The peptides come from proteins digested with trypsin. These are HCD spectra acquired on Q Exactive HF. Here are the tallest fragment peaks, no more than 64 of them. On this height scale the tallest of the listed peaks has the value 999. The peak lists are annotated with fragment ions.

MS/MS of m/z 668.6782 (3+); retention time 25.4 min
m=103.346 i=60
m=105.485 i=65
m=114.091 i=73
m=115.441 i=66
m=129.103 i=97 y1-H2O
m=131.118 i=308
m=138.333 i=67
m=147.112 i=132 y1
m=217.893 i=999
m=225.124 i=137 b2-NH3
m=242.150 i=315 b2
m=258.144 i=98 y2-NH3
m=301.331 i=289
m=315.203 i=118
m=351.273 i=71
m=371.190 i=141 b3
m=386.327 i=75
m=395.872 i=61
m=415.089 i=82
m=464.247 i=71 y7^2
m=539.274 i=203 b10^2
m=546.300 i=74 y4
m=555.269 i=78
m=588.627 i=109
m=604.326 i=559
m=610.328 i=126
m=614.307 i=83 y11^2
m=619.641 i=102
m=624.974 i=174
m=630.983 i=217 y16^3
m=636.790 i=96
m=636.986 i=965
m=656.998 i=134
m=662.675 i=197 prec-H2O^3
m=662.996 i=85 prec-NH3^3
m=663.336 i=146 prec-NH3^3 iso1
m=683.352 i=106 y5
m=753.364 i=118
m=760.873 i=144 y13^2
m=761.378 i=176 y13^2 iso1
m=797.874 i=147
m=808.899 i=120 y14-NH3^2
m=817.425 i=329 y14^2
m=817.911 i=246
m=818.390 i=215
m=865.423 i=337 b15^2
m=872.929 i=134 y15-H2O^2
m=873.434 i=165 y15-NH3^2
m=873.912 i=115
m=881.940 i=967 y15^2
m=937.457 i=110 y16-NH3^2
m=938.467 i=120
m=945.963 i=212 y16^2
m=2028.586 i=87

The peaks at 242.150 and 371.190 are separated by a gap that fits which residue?
The difference is 129.040, which corresponds to glutamate (E), residue mass 129.043.

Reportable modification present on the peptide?
No, there is none to report.

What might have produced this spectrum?
LQELHRAGGDLMHRDQK (prob. 99%)